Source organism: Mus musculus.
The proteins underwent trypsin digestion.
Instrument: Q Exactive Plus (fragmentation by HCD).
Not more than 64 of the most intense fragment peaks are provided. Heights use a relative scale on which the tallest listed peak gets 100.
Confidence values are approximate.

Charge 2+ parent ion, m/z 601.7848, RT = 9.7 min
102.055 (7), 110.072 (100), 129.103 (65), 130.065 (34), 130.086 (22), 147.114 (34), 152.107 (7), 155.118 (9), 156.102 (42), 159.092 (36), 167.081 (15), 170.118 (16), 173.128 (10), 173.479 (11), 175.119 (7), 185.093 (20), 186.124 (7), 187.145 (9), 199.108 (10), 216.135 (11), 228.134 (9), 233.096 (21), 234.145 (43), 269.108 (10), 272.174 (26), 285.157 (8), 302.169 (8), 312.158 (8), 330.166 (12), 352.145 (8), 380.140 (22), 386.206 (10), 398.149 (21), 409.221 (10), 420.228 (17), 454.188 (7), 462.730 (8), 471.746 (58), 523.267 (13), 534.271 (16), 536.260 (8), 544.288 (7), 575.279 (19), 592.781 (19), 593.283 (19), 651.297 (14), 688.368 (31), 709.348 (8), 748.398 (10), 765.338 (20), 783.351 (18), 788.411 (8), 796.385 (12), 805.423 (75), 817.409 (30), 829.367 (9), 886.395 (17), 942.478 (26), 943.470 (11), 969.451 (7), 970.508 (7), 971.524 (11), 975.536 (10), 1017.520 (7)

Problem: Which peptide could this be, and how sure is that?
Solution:
  EMHGK(hib)NWSK (prob. 0.90)

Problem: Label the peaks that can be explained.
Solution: a1+ = 102.06; Imm-H = 110.07; y1-H2O+ = 129.10; y1-NH3+ = 130.09; y1+ = 147.11; Imm-W = 159.09; y2-H2O+ = 216.14; a2+ = 233.10; y2+ = 234.15; MH internal = 269.11; b3-H2O+ = 380.14; GK(hib)N internal = 386.21; b3+ = 398.15; HGK(hib) internal = 409.22; y3+ = 420.23; y7-H2O++ = 462.73; y7++ = 471.75; HGK(hib)N internal = 523.27; y4+ = 534.27; parent-H2O++ = 592.78; parent-NH3++ = 593.28; b5-H2O+ = 651.30; y5+ = 748.40; b6-H2O+ = 765.34; b6+ = 783.35; y6+ = 805.42; y7+ = 942.48